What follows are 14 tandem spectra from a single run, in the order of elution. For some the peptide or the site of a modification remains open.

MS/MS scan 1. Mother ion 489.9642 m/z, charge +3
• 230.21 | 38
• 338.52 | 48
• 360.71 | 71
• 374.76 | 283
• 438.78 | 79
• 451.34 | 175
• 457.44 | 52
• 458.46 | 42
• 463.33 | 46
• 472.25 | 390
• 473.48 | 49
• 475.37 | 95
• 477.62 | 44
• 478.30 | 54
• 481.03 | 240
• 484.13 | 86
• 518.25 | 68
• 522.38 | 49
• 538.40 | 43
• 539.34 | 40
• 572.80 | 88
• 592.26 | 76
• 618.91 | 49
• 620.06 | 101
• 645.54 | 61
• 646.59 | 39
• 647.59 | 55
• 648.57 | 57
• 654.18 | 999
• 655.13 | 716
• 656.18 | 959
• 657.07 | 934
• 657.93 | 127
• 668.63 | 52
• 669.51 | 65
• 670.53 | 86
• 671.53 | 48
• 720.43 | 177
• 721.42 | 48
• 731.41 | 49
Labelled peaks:
ion	m/z
y1 +K[+304.2071]	451.34
y2 +A	522.38
y4 +PT	720.43
y4^2	360.71
y5^2 +R	438.78
b2 +[+304.2071]-SA	463.33
b3 +E	592.26
b4^2 +R	374.76
precursor-H2O^3	484.13
y4 M+1	721.42
What it could be:
1. [+304.2071]-SAERPTAK[+304.2071] (confidence 90%)

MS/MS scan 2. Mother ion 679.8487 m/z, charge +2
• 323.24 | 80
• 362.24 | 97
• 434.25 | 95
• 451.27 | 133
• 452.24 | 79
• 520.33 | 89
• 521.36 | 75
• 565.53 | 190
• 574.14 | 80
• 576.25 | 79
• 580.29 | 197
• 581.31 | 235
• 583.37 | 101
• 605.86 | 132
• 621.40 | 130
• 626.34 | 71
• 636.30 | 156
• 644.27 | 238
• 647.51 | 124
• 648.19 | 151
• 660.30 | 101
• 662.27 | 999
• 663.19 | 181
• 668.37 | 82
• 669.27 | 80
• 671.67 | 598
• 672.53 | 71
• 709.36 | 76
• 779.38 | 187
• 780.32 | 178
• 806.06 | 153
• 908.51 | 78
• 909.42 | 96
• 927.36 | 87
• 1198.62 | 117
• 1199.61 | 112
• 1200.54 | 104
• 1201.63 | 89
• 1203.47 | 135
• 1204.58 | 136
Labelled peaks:
ion	m/z
y3 +YLR	451.27
y4 +E	580.29
b2 +[+304.2071]-QS	520.33
b5 +GSD	779.38
y3-NH3	434.25
y8-NH3	909.42
precursor-NH3^2	671.67
What it could be:
1. [+304.2071]-QSGSDEYLR (confidence 90%)

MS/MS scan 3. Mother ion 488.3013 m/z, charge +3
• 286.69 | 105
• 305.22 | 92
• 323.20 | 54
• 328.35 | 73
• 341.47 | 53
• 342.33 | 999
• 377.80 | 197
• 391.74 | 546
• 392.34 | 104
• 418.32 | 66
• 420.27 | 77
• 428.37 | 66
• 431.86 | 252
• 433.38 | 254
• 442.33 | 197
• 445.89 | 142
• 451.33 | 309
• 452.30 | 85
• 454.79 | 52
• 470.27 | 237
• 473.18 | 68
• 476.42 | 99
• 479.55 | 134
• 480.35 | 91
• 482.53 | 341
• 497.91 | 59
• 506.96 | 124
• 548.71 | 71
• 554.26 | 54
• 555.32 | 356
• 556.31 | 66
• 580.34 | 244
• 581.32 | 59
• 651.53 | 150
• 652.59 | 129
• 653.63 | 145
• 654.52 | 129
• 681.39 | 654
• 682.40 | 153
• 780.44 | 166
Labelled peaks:
ion	m/z
y1 +K[+304.2071]	451.33
y2 +E	580.34
y3 +T	681.39
y4 +V	780.44
y5^2 +Q	454.79
b1 +[+304.2071]-L	418.32
b2 +H	555.32
b3^2 +Q	342.33
b4^2 +V	391.74
b5^2 +T	442.33
b6^2 +E	506.96
y5-H2O^2	445.89
b6-H2O^2	497.91
b5-H2O^2 or y1-H2O	433.38
precursor-H2O^3	482.53
y1 M+1	452.30
b2 M+1	556.31
y2 M+1	581.32
y3 M+1	682.40
What it could be:
1. [+304.2071]-LHQVTEK[+304.2071] (confidence 99%)

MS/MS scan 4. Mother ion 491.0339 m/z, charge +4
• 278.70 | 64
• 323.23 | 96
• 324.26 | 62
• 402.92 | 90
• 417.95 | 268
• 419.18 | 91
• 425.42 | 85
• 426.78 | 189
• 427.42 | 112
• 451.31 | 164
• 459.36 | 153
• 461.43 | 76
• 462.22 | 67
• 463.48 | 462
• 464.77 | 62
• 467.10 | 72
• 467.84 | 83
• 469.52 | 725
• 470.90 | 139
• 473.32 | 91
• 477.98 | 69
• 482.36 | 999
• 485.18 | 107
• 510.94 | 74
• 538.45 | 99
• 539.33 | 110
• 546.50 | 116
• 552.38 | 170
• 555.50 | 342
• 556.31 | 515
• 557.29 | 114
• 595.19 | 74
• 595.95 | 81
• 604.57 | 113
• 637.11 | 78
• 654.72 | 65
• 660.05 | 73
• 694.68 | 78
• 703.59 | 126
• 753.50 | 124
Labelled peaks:
ion	m/z
y1 +K[+304.2071]	451.31
y2 +T	552.38
y4^2 +YH	426.78
y7^2 +LIE	604.57
y9^2 +PT	703.59
y9^3	469.52
b2 +[+304.2071]-NH	556.31
b2^2	278.70
b7^2	555.50
b8^2 +Y	637.11
b9^3 +H	470.90
b5-H2O^2	425.42
b7-H2O^2	546.50
b2 M+1	557.29
What it could be:
1. [+304.2071]-NHPTLIEYHTK[+304.2071] (confidence 99%)

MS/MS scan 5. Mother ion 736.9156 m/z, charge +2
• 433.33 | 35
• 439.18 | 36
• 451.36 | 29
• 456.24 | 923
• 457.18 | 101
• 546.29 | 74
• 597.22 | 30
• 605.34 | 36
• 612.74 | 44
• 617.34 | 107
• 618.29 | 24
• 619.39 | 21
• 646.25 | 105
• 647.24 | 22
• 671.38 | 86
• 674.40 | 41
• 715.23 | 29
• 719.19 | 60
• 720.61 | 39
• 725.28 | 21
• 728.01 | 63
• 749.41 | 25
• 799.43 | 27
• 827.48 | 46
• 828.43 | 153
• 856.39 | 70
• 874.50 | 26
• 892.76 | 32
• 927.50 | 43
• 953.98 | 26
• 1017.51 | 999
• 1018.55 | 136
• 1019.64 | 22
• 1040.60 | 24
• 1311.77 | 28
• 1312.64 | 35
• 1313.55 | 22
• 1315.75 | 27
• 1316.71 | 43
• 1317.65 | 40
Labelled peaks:
ion	m/z
y4	456.24
y7 +PMD	799.43
y8 +G	856.39
y9 +A	927.50
y10 +L	1040.60
b2 +[+304.2071]-GA	433.33
b3 +L	546.29
b4 +A	617.34
b5 +G	674.40
b8 +PMD	1017.51
y4-NH3	439.18
a5	646.25
a7	874.50
precursor-H2O^2	728.01
y4 M+1	457.18
b4 M+1	618.29
b8 M+1	1018.55
What it could be:
1. [+304.2071]-GALAGPMDPALR (confidence 90%)

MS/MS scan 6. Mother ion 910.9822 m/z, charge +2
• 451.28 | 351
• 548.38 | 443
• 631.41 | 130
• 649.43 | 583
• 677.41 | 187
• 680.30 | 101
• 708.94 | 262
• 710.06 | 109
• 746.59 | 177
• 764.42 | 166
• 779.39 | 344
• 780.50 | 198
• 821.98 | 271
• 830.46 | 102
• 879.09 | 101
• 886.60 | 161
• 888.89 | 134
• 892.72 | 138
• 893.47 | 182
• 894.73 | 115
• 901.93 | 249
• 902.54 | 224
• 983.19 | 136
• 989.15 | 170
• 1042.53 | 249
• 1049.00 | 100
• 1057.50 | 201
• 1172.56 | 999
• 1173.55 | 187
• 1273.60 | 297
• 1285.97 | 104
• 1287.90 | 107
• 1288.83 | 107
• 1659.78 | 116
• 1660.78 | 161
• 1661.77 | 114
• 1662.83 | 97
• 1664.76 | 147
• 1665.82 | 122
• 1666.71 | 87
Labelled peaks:
ion	m/z
y1 +K[+304.2071]	451.28
y2 +P	548.38
y3 +T	649.43
y4 +D	764.42
y6 +MF	1042.53
b3 +[+304.2071]-NC[+57.0215]T	680.30
b4 +V	779.39
b6 +MF	1057.50
b7 +D	1172.56
b8 +T	1273.60
y3-H2O	631.41
y5-H2O or b5-NH3	893.47
precursor-H2O^2	901.93
b4 M+1	780.50
b7 M+1	1173.55
What it could be:
1. [+304.2071]-NC[+57.0215]TVMFDTPK[+304.2071] (confidence 99%)

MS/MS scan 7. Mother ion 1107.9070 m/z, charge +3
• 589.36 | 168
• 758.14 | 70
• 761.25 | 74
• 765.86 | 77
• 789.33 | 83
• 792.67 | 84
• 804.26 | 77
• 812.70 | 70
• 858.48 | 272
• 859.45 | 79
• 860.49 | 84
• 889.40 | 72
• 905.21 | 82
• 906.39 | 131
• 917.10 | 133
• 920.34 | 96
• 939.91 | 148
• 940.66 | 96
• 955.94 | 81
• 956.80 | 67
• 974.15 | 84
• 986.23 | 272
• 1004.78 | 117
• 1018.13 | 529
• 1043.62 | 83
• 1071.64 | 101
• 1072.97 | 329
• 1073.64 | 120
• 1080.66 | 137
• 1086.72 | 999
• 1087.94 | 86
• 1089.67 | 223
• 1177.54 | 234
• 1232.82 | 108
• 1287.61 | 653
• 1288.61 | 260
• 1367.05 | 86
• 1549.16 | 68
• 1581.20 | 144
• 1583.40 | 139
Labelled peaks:
ion	m/z
y5	589.36
y7 +GD	761.25
y8 +P	858.48
y11 +GGA	1043.62
y13 +PF	1287.61
y14^2 +K[+304.2071]	860.49
y15^2 +L	917.10
y19^2	1072.97
b7	1177.54
b13^2	1018.13
b18^2	1232.82
b21^2 +PGD	1367.05
y8 M+1	859.45
y13 M+1	1288.61
What it could be:
1. [+304.2071]-QAFSM[+15.9949]YEPGSALK[+304.2071]PFGGAPGDELATR (confidence 90%)

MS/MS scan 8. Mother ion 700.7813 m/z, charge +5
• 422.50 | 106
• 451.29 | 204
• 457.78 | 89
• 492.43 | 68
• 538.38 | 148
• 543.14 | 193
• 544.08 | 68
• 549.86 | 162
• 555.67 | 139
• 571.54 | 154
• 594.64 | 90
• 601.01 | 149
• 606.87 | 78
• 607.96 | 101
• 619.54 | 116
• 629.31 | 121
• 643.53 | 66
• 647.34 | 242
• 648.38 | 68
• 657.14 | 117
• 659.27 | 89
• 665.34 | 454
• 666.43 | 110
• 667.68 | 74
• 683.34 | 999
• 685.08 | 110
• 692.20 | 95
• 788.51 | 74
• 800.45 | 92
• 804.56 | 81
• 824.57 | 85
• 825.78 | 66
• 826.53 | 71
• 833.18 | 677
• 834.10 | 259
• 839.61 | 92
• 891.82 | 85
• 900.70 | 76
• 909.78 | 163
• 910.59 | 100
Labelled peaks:
ion	m/z
y1 +K[+304.2071]	451.29
y2 +S	538.38
y10^2	665.34
y14^2	833.18
b4	659.27
b16^2	839.61
What it could be:
1. [+304.2071]-VLAALAASTGSSSVASSAPPAASSGQTTTQSK[+304.2071] (confidence 60%)
2. something else (confidence 40%)

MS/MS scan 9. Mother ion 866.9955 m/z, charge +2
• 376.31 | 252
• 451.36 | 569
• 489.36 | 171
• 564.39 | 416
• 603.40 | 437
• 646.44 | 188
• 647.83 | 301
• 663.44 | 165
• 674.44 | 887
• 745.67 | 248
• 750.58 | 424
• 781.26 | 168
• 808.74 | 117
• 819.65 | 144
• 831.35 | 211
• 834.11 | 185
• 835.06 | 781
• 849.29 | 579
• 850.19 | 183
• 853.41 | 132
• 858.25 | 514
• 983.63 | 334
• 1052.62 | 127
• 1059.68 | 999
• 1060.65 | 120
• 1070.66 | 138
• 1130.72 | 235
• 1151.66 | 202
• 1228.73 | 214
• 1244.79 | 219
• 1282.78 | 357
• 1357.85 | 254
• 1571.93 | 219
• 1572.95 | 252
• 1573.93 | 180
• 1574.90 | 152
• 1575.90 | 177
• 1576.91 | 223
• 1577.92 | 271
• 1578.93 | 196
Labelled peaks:
ion	m/z
y1 +K[+304.2071]	451.36
y7	1244.79
b2 +[+304.2071]-LA	489.36
b8	1282.78
precursor-H2O^2	858.25
What it could be:
1. [+304.2071]-LAMEEIYQK[+304.2071] (confidence 40%)
2. something else (confidence 60%)

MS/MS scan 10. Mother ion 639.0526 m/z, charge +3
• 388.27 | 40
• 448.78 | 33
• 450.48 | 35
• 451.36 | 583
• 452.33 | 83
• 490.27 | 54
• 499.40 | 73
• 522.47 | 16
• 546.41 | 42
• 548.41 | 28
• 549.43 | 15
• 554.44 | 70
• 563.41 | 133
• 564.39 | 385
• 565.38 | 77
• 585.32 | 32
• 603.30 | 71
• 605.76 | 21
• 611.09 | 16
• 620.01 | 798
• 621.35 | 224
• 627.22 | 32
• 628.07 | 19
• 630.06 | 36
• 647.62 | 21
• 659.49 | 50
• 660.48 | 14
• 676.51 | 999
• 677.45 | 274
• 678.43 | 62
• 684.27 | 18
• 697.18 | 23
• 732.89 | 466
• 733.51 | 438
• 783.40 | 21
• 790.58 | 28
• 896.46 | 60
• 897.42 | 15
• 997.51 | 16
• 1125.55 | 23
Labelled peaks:
ion	m/z
y1 +K[+304.2071]	451.36
y2 +L	564.39
y4 +II	790.58
b4	783.40
b5 +L	896.46
b5^2	448.78
b6 +T	997.51
b6^2	499.40
b7 +Q	1125.55
b7^2	563.41
b8^2 +I	620.01
b9^2 +I	676.51
b10^2 +L	732.89
y2-H2O	546.41
y3-H2O	659.49
b6-H2O^2	490.27
b7-H2O^2	554.44
y1 M+1	452.33
y2 M+1	565.38
y3-H2O M+1	660.48
b5 M+1	897.42
What it could be:
1. [+304.2071]-EDYALTQIILK[+304.2071] (confidence 99%)

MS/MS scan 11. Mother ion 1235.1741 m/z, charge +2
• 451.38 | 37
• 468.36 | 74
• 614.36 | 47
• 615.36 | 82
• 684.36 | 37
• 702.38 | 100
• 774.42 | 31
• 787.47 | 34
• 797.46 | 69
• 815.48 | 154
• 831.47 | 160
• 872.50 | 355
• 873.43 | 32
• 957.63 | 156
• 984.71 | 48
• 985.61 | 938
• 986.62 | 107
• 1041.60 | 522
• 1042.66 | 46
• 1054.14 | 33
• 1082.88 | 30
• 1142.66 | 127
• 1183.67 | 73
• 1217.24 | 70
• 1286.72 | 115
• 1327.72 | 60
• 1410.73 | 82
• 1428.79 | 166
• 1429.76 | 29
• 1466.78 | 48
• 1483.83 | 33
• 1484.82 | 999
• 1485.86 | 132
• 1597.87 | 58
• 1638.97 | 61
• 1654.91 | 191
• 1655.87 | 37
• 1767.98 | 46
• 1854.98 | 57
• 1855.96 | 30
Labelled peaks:
ion	m/z
y1 +K[+304.2071]	451.38
y2 +Y	614.36
y3 +C[+57.0215]	774.42
y4 +G	831.47
y6 +PL	1041.60
y7 +T	1142.66
y9 +GS	1286.72
y11 +PT	1484.82
y12 +L	1597.87
y13 +G	1654.91
y14 +L	1767.98
y15 +S	1854.98
b1 +[+304.2071]-Y	468.36
b2 +F	615.36
b3 +S	702.38
b4 +L	815.48
b5 +G	872.50
b6 +L	985.61
b8 +PT	1183.67
b10 +GS	1327.72
b11 +T	1428.79
b13 +PL	1638.97
b15 +GC[+57.0215]	1855.96
y11-H2O	1466.78
b3-H2O	684.36
b4-H2O	797.46
b11-H2O	1410.73
a4	787.47
a6	957.63
b5 M+1	873.43
b6 M+1	986.62
y6 M+1	1042.66
b11 M+1	1429.76
y11 M+1	1485.86
y13 M+1	1655.87
What it could be:
1. [+304.2071]-YFSLGLPTGSTPLGC[+57.0215]YK[+304.2071] (confidence 99%)

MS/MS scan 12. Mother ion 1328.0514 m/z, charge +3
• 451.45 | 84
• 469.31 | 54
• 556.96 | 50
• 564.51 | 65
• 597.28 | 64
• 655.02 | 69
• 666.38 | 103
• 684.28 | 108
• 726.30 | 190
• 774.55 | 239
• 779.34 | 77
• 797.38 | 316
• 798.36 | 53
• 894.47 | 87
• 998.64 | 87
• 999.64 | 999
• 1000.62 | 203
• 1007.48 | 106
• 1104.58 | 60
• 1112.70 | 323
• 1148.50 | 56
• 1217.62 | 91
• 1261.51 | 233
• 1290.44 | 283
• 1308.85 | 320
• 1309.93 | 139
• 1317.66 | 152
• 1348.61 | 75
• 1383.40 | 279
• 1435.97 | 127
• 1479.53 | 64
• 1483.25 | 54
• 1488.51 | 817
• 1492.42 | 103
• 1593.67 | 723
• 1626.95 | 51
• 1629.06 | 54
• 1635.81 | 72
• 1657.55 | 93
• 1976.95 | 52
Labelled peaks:
ion	m/z
y1 +K[+304.2071]	451.45
y2 +L	564.51
y4 +PI	774.55
y6 +PQ	999.64
y7 +L	1112.70
y7^2	556.96
y9 +PV	1308.85
y9^2	655.02
y12 +GTC[+57.0215]	1626.95
y18^2	1317.66
y19^2 +M	1383.40
y21^2 +PL	1488.51
y23^2 +PL	1593.67
y24^2 +A	1629.06
y25^2 +G	1657.55
y29^3	1261.51
y30^3 +S	1290.44
b7	726.30
b8 +A	797.38
b9 +P	894.47
b10 +L	1007.48
b11 +P	1104.58
b12 +L	1217.62
b13 +M	1348.61
b24^2	1435.97
b25^2 +L	1492.42
y21-H2O^2	1479.53
b8-H2O	779.34
b25-H2O^2	1483.25
b8 M+1	798.36
y6 M+1	1000.62
y9 M+1	1309.93
What it could be:
1. [+42.0106]-ASPQDQGAPLPLMPDK[+304.2071]EAYGTC[+57.0215]PVLPQPILK[+304.2071] (confidence 99%)

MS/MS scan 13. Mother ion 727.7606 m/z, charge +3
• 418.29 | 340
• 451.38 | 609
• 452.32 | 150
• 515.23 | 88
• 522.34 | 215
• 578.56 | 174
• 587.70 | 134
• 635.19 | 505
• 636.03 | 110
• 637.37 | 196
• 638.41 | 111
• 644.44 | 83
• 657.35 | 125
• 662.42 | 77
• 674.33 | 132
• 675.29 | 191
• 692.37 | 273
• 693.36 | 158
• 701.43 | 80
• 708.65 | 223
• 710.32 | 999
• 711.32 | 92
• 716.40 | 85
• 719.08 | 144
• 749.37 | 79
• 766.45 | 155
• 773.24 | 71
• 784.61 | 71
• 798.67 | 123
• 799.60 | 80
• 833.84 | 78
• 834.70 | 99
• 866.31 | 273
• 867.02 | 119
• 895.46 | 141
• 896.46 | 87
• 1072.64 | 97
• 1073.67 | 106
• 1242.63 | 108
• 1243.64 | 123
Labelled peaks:
ion	m/z
y1 +K[+304.2071]	451.38
y2 +A	522.34
y3 +D	637.37
y4 +E	766.45
y5 +E	895.46
y12^2	833.84
b1 +[+304.2071]-L	418.29
b2 +P	515.23
b3 +F	662.42
b7	1072.64
b8^2 +T	587.70
b10^2 +LE	708.65
b11^2 +E	773.24
b13^2 +DA	866.31
b8-H2O^2	578.56
b9-H2O^2	635.19
y1 M+1	452.32
y5 M+1	896.46
What it could be:
1. [+304.2071]-LPFSPIITLEEDAK[+304.2071] (confidence 99%)

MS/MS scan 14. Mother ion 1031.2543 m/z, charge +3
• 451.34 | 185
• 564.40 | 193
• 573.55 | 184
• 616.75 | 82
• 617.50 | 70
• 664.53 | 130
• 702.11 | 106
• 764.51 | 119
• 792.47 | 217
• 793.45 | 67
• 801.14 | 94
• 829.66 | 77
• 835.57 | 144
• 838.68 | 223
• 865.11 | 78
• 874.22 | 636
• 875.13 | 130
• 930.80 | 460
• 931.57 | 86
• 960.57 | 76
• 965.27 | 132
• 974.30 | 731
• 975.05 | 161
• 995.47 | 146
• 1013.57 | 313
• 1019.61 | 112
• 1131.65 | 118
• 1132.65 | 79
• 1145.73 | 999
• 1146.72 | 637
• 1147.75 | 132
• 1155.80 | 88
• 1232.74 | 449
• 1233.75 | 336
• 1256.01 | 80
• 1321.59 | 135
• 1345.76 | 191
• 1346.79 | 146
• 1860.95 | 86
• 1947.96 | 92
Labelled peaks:
ion	m/z
y1 +K[+304.2071]	451.34
y2 +L	564.40
y4 +SL	764.51
y5 +A	835.57
y9	1145.73
y9^2	573.55
y10 +S	1232.74
b5	792.47
b8 +PLE	1131.65
b11^2 +TLG	702.11
b14^2 +SEG	838.68
b17^2 +ALS	974.30
b25^2	1321.59
b13-H2O^2	801.14
b14-H2O^2	829.66
b17-H2O^2	965.27
b18-H2O^2	1013.57
b22-H2O^2	1155.80
y10^2 or b9^2	616.75
y16^2 or b15^2	874.22
y17^2 or b16^2	930.80
b10 or y11	1345.76
b5 M+1	793.45
b8 M+1	1132.65
y9 M+1	1146.72
y10 M+1	1233.75
What it could be:
1. [+304.2071]-VTASEPLETLGSEGALSPGGVASLLK[+304.2071] (confidence 90%)

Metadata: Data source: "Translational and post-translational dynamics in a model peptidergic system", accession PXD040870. The sample under study is from Rattus norvegicus. Tissue lysed, trypsin digested, TMTpro 16-plex labelled and pooled; high pH reversed-phase fractionation (20 fractions) or TiO2/FeNTA phosphopeptide enrichment; nano-LC Orbitrap Fusion Lumos, SPS-MS3. The sample: strain: Sprague Dawley; material: supraoptic nucleus (neuronal cell bodies); group: treatments mixed within TMT plex: control and 48 h water deprivation; fraction: 12. Protease for the digest: trypsin. The measurements used Orbitrap Fusion Lumos as the mass spectrometer and CID for fragmentation. Fragments were measured at unit resolution, so match them within 0.5 m/z.